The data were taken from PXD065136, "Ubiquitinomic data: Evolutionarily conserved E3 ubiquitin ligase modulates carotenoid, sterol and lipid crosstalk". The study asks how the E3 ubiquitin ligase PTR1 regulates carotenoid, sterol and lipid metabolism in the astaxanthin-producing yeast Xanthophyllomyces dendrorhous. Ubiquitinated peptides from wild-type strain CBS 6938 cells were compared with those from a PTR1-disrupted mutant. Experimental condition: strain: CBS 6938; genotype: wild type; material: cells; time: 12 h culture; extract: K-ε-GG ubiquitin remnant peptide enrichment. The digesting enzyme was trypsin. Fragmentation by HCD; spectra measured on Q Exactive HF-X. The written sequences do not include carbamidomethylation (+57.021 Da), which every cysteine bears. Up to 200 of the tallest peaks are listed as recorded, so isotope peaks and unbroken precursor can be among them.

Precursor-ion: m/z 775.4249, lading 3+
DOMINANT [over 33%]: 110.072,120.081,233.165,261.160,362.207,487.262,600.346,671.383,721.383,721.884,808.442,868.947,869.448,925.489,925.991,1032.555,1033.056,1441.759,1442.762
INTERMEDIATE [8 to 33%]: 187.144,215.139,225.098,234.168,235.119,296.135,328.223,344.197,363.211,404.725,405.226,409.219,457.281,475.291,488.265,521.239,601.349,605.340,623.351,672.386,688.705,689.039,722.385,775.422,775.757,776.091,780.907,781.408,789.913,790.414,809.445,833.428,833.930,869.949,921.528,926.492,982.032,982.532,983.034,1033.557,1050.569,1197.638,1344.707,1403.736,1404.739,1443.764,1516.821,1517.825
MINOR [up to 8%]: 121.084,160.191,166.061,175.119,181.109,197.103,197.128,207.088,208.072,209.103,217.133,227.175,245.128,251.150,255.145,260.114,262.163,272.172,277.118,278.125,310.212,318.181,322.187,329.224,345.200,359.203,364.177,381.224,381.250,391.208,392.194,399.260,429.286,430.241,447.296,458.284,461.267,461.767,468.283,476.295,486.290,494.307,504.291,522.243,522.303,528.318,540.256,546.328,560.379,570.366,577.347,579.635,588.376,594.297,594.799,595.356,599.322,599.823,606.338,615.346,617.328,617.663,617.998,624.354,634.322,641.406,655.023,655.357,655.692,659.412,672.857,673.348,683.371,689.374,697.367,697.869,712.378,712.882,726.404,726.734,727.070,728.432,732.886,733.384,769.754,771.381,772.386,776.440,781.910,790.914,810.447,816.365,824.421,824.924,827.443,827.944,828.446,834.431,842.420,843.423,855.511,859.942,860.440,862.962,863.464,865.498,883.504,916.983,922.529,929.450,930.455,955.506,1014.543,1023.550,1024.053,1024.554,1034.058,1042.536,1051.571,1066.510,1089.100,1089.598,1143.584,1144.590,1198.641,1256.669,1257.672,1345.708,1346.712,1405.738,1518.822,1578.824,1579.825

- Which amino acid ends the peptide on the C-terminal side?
  Arginine (R).

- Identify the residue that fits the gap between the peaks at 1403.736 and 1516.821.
  A residue mass of 113.084, that of leucine or isoleucine (L/I), matches the observed gap of 113.085.

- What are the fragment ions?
  175.119 = y1+ +R | 272.172 = y2+ +P | 359.203 = y3+ +S | 430.241 = y4+ +A | 487.262 = y5+ +G | 600.346 = y6+ +L | 671.383 = y7+ +A | 808.442 = y8+ +H | 404.725 = y8++ | 921.528 = y9+ +I | 461.267 = y9++ | 1050.569 = y10+ +E | 1197.638 = y11+ +F | 599.322 = y11++ | 1344.707 = y12+ +F | 672.857 = y12++ | 1441.759 = y13+ +P | 721.383 = y13++ | 1578.824 = y14+ +H | 789.913 = y14++ | 833.428 = y15++ +S | 868.947 = y16++ +A | 925.489 = y17++ +L | 982.032 = y18++ +L | 655.023 = y18+++ | 1032.555 = y19++ +T | 688.705 = y19+++ | 1089.100 = y20++ +I | 726.404 = y20+++ | 261.160 = b2+ +FI | 362.207 = b3+ +T | 475.291 = b4+ +L | 588.376 = b5+ +L | 659.412 = b6+ +A | 883.504 = b8+ +SH | 1403.736 = b12+ | 1516.821 = b13+ +I | 827.443 = b14++ +H | 862.962 = b15++ +A | 255.145 = y2-NH3+ | 712.378 = y13-H2O++ | 780.907 = y14-H2O++ | 824.421 = y15-H2O++ | 859.942 = y16-H2O++ | 916.983 = y17-NH3++ | 1023.550 = y19-H2O++ | 344.197 = b3-H2O+ | 457.281 = b4-H2O+ | 570.366 = b5-H2O+ | 641.406 = b6-H2O+ | 728.432 = b7-H2O+ | 865.498 = b8-H2O+ | 233.165 = a2+ | 447.296 = a4+ | 560.379 = a5+ | 855.511 = a8+ | 769.754 = p-NH3+++ | 775.422 = p+++ | 181.109 = int HA-CO | 187.144 = int IT-CO | 197.103 = int SH-CO | 197.128 = int IT-H2O | 207.088 = int SH-H2O | 209.103 = int HA | 215.139 = int IT | 217.133 = int PF-CO | 225.098 = int SH | 227.175 = int LL | 235.119 = int HP | 245.128 = int PF | 251.150 = int IH | 277.118 = int FE | 278.125 = int ASH-H2O | 296.135 = int ASH | 310.212 = int ITL-H2O | 322.187 = int IHA | 328.223 = int ITL | 392.194 = int PFF | 399.260 = int TLLA | 409.219 = int LASH | 521.239 = int PFFE | 634.322 = int PFFEI | 771.381 = int PFFEIH | 110.072 = immonium H | 120.081 = immonium F | 121.084 = immonium F isotope | 234.168 = a2+ isotope | 262.163 = b2+ isotope | 329.224 = int ITL isotope | 345.200 = b3-H2O+ isotope | 363.211 = b3+ isotope | 405.226 = y8++ isotope | 458.284 = b4-H2O+ isotope | 461.767 = y9++ isotope | 476.295 = b4+ isotope | 488.265 = y5+ isotope | 522.243 = int PFFE isotope | 599.823 = y11++ isotope | 601.349 = y6+ isotope | 655.357 = y18+++ isotope | 655.692 = y18+++ 2nd isotope | 672.386 = y7+ isotope | 689.039 = y19+++ isotope | 689.374 = y19+++ 2nd isotope | 712.882 = y13-H2O++ isotope | 721.884 = y13++ isotope | 722.385 = y13++ 2nd isotope | 726.734 = y20+++ isotope | 727.070 = y20+++ 2nd isotope | 772.386 = int PFFEIH isotope | 775.757 = p+++ isotope | 776.091 = p+++ 2nd isotope | 781.408 = y14-H2O++ isotope | 781.910 = y14-H2O++ 2nd isotope | 790.414 = y14++ isotope | 790.914 = y14++ 2nd isotope | 809.445 = y8+ isotope | 810.447 = y8+ 2nd isotope | 824.924 = y15-H2O++ isotope | 827.944 = b14++ isotope | 828.446 = b14++ 2nd isotope | 833.930 = y15++ isotope | 834.431 = y15++ 2nd isotope | 860.440 = y16-H2O++ isotope | 863.464 = b15++ isotope | 869.448 = y16++ isotope | 869.949 = y16++ 2nd isotope | 922.529 = y9+ isotope | 925.991 = y17++ isotope | 926.492 = y17++ 2nd isotope | 982.532 = y18++ isotope | 983.034 = y18++ 2nd isotope | 1024.053 = y19-H2O++ isotope | 1024.554 = y19-H2O++ 2nd isotope | 1033.056 = y19++ isotope | 1033.557 = y19++ 2nd isotope | 1034.058 = y19++ 3rd isotope | 1051.571 = y10+ isotope | 1089.598 = y20++ isotope | 1198.641 = y11+ isotope | 1345.708 = y12+ isotope | 1346.712 = y12+ 2nd isotope | 1404.739 = b12+ isotope | 1405.738 = b12+ 2nd isotope | 1442.762 = y13+ isotope | 1443.764 = y13+ 2nd isotope | 1517.825 = b13+ isotope | 1518.822 = b13+ 2nd isotope | 1579.825 = y14+ isotope

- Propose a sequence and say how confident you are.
  FITLLASHPFFEIHALGASPR, near certain, 99%